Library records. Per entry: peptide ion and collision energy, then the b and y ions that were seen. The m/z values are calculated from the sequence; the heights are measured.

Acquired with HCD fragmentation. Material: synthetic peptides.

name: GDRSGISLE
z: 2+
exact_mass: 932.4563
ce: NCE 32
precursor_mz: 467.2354
mz: [148.060,173.056,261.145,329.157,337.167,348.177,393.709,416.189,473.210,586.294,673.326,761.415,786.410]
intensity: [83,1,23,5,3,1,2,3,11,35,100,2,33]
ann: ["y1","b2","y2","b3","b7 2+","y3","b8 2+","b4","b5","b6","b7","y7","b8"]

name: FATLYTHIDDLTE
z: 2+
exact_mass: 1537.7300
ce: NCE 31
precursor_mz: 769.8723
mz: [148.060,219.113,249.108,320.160,362.192,433.245,589.280,596.308,696.338,697.356,834.414,842.389,943.437,947.499,1062.526,1106.500,1177.552,1219.584,1290.636,1320.632,1391.684]
intensity: [60,43,100,33,2,3,4,2,6,1,10,8,9,11,9,10,50,6,25,10,5]
ann: ["y1","b2","y2","b3","y3","b4","b10 2+","b5","y12 2+","b6","b7","y7","y8","b8","b9","y9","b10","y10","b11","y11","b12"]

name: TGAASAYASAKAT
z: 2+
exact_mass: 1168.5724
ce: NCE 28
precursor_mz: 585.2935
mz: [120.066,159.076,191.103,230.114,301.151,319.198,388.183,390.235,459.220,477.267,490.246,525.764,548.304,622.283,693.320,711.367,782.404,869.436,940.473,979.484,1011.511]
intensity: [23,63,18,100,38,19,19,12,13,29,9,15,48,12,11,59,39,78,40,6,8]
ann: ["y1","b2","y2","b3","b4","y3","b5","y4","b6","y5","b11 2+","b12 2+","y6","b7","b8","y7","y8","y9","y10","b11","y11"]

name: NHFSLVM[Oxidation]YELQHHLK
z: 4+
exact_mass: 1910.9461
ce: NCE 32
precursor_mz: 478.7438
mz: [147.113,252.109,260.197,349.685,388.232,397.256,399.178,452.754,486.210,534.285,599.294,607.803,657.337,662.373,698.362,775.457,904.500,1067.563]
intensity: [34,71,25,5,15,36,53,18,100,81,98,94,5,25,44,49,39,19]
ann: ["y1","b2","y2","b6 2+","y6 2+","y3","b3","y7 2+","b4","y8 2+","b5","y9 2+","y10 2+","y5","b6","y6","y7","y8"]

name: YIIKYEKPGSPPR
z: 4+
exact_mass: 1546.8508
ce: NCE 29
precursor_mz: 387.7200
mz: [175.119,185.116,272.172,277.155,305.669,369.224,369.716,386.880,424.575,434.238,456.257,462.270,513.278,515.769,518.334,579.817,610.331,636.359,738.426,867.468,1030.532]
intensity: [14,10,34,11,29,33,22,42,43,8,11,33,17,80,2,100,84,13,7,6,4]
ann: ["y1","y3 2+","y2","b2","y6 2+","y3","y7 2+","y10 3+","y11 3+","y8 2+","y4","y12 3+","y5","y9 2+","b4","y10 2+","y6","y11 2+","y7","y8","y9"]

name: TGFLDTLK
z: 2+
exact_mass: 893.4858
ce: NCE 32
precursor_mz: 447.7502
mz: [147.113,159.076,260.197,295.181,306.145,361.245,368.716,419.229,476.271,534.256,589.356,736.424,793.445]
intensity: [27,57,23,1,15,41,7,1,64,10,100,65,77]
ann: ["y1","b2","y2","y5 2+","b3","y3","y6 2+","b4","y4","b5","y5","y6","y7"]

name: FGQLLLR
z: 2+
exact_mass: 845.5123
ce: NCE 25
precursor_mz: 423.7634
mz: [175.119,205.097,288.203,321.719,333.156,401.287,446.240,514.371,559.324,642.430,699.451]
intensity: [17,30,24,11,33,48,7,77,3,48,100]
ann: ["y1","b2","y2","y5 2+","b3","y3","b4","y4","b5","y5","y6"]

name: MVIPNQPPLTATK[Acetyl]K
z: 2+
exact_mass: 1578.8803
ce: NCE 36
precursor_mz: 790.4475
mz: [147.113,231.116,317.218,344.200,400.747,418.266,449.274,489.303,590.351,618.851,703.435,800.488,897.540,1025.599,1139.642,1236.695]
intensity: [5,42,9,2,3,10,10,7,14,3,3,25,100,3,4,15]
ann: ["y1","b2","y2","b3","y7 2+","y3","y8 2+","y4","y5","y11 2+","y6","y7","y8","y9","y10","y11"]